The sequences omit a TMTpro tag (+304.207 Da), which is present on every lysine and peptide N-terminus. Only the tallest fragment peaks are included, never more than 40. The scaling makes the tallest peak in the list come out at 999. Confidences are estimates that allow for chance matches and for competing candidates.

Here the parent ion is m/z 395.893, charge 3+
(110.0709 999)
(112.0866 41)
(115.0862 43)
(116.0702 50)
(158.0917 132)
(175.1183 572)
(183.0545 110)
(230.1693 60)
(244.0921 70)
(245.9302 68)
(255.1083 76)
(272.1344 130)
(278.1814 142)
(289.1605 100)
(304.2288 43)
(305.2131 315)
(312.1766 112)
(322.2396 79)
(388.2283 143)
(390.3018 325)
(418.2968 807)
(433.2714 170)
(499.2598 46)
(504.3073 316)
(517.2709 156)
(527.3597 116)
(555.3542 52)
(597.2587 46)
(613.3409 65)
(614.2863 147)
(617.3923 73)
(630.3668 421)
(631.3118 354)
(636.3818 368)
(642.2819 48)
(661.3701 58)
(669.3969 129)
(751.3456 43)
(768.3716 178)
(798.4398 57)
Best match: LHNEVNR (99%)
Modifications: only the fixed ones; Share of listed intensity explained: 70%; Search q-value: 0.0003; Measured neutral mass: 1184.657 Da; Order not fixed by the main ion series: none
Annotated peaks: {"imm. H": 110.0709, "imm. R-NH3": 112.0866, "y1-NH3": 158.0917, "y1": 175.1183, "int. NE": 244.0921, "y2-NH3": 272.1344, "b2 2+": 278.1814, "y2": 289.1605, "intact tag": 305.2131, "y3": 388.2283, "a1": 390.3018, "b1": 418.2968, "y4-H2O": 499.2598, "y4": 517.2709, "a2": 527.3597, "b2": 555.3542, "y5-NH3": 614.2863, "y5": 631.3118, "b3": 669.3969, "y6-NH3": 751.3456, "y6": 768.3716, "b4": 798.4398}

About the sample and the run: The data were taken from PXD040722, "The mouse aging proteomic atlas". Sample from Mus musculus. Conditions of this sample: strain: C57BL/6J; genotype: wild type; mixed in run: ages 6, 15, 24 and 30 months. The protease used was trypsin. Data acquired on Orbitrap Fusion Lumos.